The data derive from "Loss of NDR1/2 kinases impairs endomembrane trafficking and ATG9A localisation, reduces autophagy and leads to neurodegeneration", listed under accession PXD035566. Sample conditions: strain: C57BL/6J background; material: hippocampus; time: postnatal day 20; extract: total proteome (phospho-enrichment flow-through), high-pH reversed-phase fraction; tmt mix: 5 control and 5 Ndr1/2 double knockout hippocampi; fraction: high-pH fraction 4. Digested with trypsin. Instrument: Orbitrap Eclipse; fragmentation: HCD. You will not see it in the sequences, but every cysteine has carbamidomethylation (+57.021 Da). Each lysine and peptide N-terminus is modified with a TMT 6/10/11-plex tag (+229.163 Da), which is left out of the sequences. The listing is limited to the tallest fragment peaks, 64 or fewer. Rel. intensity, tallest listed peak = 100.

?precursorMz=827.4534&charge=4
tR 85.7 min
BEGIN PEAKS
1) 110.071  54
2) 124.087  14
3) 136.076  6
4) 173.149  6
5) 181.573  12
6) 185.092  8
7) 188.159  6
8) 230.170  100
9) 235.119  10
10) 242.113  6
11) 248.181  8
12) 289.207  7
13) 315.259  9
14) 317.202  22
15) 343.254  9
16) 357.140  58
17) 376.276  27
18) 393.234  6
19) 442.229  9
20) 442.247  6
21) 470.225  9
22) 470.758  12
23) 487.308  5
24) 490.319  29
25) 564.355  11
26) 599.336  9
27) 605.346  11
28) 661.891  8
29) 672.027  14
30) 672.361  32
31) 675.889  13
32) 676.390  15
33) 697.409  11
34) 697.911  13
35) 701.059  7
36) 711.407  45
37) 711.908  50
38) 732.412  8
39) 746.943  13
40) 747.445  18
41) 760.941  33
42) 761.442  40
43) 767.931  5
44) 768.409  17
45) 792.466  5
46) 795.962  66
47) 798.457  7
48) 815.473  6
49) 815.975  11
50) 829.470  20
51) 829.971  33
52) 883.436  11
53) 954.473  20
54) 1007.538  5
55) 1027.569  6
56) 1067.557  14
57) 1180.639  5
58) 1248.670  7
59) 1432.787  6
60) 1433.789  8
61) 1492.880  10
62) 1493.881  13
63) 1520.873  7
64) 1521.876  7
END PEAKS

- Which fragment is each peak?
  110.071: immonium H
136.076: immonium Y
230.170: intact tag
242.113: PSG internal
289.207: a1
317.202: b1
357.140: PSGD internal
376.276: y1
470.225: PSGDI internal
490.319: y2
599.336: b4
605.346: y3
672.027: b18+++
672.361: b18+++ isotope
675.889: b11++
676.390: b11++ isotope
711.407: b12++
711.908: b12++ isotope
760.941: b13++
761.442: b13++ isotope
768.409: y4
829.470: b14++
829.971: b14++ isotope
883.436: y5
954.473: y6
1007.538: b18++
1067.557: y7
1180.639: y8
1492.880: a13
1493.881: a13 isotope
1520.873: b13
1521.876: b13 isotope

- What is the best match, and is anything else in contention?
  * SPGQLQRPTGVAVHPSGDIIIADYDNK 0.99

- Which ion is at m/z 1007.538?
  The ion at m/z 1007.538 is b18++, corresponding to the first 18 residues (SPGQLQRPTGVAVHPSGD), charge 2+.

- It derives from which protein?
  Tripartite motif-containing protein 2 (Trim2, Q9ESN6), residues 529 to 555.

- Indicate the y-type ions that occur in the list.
  y1, y2, y3, y4, y5, y6, y7 and y8.